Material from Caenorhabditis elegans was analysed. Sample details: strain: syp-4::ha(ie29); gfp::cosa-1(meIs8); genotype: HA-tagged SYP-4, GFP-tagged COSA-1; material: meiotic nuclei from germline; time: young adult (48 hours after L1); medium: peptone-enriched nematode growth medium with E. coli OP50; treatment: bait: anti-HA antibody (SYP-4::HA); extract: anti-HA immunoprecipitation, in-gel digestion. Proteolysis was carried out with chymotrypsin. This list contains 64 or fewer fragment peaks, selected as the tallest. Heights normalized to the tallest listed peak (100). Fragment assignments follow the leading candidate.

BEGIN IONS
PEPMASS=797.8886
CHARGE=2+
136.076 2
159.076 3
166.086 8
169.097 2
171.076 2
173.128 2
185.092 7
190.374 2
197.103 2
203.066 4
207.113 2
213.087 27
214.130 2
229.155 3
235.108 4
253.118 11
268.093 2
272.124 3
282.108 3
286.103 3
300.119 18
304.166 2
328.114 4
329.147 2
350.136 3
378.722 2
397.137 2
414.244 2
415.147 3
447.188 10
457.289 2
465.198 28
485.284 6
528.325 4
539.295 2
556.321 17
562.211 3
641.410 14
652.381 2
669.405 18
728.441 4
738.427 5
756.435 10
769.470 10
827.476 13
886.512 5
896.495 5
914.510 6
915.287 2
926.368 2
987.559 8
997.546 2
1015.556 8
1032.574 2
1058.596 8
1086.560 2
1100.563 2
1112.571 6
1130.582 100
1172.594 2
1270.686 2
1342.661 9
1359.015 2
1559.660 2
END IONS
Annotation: {"y1 +F": 166.09, "y2 +S": 253.12, "y4 +PD": 465.20, "y9": 926.37, "b2 +GR": 214.13, "b4 +SI": 414.24, "b5 +A": 485.28, "b6 +A": 556.32, "b7 +I": 669.41, "b8 +S": 756.44, "b8^2": 378.72, "b9 +A": 827.48, "b10 +S": 914.51, "b11 +T": 1015.56, "b12 +D": 1130.58, "b14 +PD": 1342.66, "y2-H2O": 235.11, "y3-H2O": 350.14, "y4-H2O": 447.19, "y5-H2O": 562.21, "b2-NH3": 197.10, "b6-NH3": 539.30, "b7-NH3": 652.38, "b8-H2O": 738.43, "b10-H2O": 896.50, "b11-H2O": 997.55, "b12-H2O": 1112.57, "a5": 457.29, "a6": 528.33, "a7": 641.41, "a8": 728.44, "a10": 886.51, "a11": 987.56, "int SA": 159.08, "int DP-CO": 185.09, "int DS": 203.07, "int DP": 213.09, "int PDS-H2O": 282.11, "int PDS": 300.12, "int DPD": 328.11, "int DPDS": 415.15}
Peptide: GRSIAAISASTDPDSF (prob. 99%)
Modifications: none
Calculated monoisotopic mass: 1593.7635 Da
Precursor mass error: -0.5 ppm
Matched intensity: 86%
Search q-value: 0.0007
Species: Caenorhabditis elegans
Neutral mass: 1593.763 Da
Residues whose order the peaks leave open: G1-R2, S3-I4, P13-D14